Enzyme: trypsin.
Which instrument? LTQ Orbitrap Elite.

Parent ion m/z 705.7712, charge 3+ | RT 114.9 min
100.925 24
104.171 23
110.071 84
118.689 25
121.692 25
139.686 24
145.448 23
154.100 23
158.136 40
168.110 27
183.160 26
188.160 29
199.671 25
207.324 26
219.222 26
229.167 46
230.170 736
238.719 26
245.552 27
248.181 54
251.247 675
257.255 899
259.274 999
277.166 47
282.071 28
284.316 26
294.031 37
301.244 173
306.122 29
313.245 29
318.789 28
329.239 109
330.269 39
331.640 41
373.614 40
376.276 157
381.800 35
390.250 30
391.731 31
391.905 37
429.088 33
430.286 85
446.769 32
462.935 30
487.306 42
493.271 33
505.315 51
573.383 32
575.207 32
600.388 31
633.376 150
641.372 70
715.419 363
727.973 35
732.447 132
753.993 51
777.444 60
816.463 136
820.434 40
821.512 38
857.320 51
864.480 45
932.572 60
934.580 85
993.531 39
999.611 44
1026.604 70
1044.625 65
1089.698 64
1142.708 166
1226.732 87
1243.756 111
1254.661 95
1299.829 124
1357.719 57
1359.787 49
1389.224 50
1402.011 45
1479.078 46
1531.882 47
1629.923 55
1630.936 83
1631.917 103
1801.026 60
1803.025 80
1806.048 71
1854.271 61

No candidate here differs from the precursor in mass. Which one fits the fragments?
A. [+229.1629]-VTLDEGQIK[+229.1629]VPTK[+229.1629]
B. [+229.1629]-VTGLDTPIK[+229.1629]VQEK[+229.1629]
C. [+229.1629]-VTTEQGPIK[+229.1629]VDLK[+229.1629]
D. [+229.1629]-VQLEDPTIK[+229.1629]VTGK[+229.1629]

Pick B, [+229.1629]-VTGLDTPIK[+229.1629]VQEK[+229.1629]. How many b and y ions match? 3 for A, 13 for B, 3 for C and 2 for D.

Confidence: very high
Assignments: 230.170 = whole tag, 715.419 = b5, 301.244 = a1, 376.276 = y1, 633.376 = y3, 816.463 = b6, 732.447 = y4, 1299.829 = y7, 329.239 = b1, 430.286 = b2, 1026.604 = b8, 1089.698 = y5, 505.315 = y2, 487.306 = b3, 600.388 = b4